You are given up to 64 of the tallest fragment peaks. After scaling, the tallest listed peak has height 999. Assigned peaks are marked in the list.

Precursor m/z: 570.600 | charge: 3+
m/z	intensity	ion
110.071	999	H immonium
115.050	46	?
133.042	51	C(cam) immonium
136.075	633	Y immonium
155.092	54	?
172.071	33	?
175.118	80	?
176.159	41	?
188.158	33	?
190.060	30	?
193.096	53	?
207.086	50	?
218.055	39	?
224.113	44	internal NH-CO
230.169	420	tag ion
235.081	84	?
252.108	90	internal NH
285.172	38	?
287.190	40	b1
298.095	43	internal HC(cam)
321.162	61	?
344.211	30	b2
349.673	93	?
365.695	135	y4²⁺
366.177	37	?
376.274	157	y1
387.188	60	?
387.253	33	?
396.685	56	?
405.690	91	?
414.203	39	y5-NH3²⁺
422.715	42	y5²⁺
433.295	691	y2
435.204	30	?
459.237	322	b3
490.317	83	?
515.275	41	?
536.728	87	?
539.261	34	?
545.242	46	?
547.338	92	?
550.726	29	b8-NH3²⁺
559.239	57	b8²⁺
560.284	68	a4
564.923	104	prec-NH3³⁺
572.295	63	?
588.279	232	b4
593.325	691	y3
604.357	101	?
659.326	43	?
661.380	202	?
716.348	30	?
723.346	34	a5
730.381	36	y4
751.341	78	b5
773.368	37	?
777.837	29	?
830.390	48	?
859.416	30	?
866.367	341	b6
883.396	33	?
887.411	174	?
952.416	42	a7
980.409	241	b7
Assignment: (tmt)-GGDEYDNHC(cam)GK(tmt)
Confidence: secure
Other candidates: none close
Mods: a TMT 6/10/11-plex tag on the N-terminus, carbamidomethylation on C9 and a TMT 6/10/11-plex tag on K11 | Monoisotopic mass: 1708.7881 Da | Explained intensity: 72% | From protein: Cation-dependent mannose-6-phosphate receptor (M6pr, P24668) | Residues whose order the peaks leave open: none

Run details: Taxon: Mus musculus. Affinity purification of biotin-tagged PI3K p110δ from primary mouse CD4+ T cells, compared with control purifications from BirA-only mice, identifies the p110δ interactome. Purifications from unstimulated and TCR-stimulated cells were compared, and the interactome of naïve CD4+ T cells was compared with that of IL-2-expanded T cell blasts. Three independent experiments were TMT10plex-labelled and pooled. Sample conditions: material: CD4+ T cell blasts; extract: streptavidin affinity purification; mixed: p110δ-AviTag vs control pull-down, unstimulated vs TCR-stimulated. The protease here was trypsin. Recorded with HCD fragmentation (instrument: Q Exactive Plus).